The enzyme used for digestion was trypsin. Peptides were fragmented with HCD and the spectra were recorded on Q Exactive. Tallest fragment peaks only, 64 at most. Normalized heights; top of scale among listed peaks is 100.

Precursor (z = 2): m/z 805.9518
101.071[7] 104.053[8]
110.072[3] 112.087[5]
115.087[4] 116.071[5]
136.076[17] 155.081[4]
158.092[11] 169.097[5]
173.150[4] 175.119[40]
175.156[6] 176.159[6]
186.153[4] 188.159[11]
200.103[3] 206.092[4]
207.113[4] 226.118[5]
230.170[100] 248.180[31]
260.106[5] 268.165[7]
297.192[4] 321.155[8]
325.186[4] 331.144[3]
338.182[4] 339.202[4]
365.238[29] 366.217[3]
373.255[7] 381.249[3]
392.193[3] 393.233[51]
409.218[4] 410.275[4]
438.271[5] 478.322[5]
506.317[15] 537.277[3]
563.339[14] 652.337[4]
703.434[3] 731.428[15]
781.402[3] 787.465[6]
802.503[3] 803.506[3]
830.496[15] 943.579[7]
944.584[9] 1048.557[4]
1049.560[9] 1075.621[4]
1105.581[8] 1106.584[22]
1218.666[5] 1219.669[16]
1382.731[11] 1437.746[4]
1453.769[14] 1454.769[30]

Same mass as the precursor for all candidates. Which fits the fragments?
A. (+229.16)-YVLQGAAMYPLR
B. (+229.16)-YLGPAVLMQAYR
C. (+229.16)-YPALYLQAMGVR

B; (+229.16)-YLGPAVLMQAYR. Matches (b and y ions) = 3 for A, 14 for B and 3 for C.

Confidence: 99%
Peaks accounted for:
230.170	tag ion
393.233	b1
175.119	y1
365.238	a1
136.076	imm. Y
506.317	b2
830.496	b6
731.428	b5
563.339	b3
158.092	y1-NH3
321.155	y2-NH3
1105.581	y10
104.053	imm. M
943.579	b7
101.071	imm. Q
268.165	int LGP
226.118	int GPA
478.322	a2
169.097	int PA
260.106	int MQ
112.087	imm. R-NH3
1218.666	y11
339.202	int LGPA
325.186	int GPAV
338.182	y2
409.218	y3
1048.557	y9
155.081	int GP
703.434	a5
381.249	int PAVL
537.277	y4
331.144	int MQA
802.503	a6
392.193	y3-NH3
200.103	int QA
781.402	y6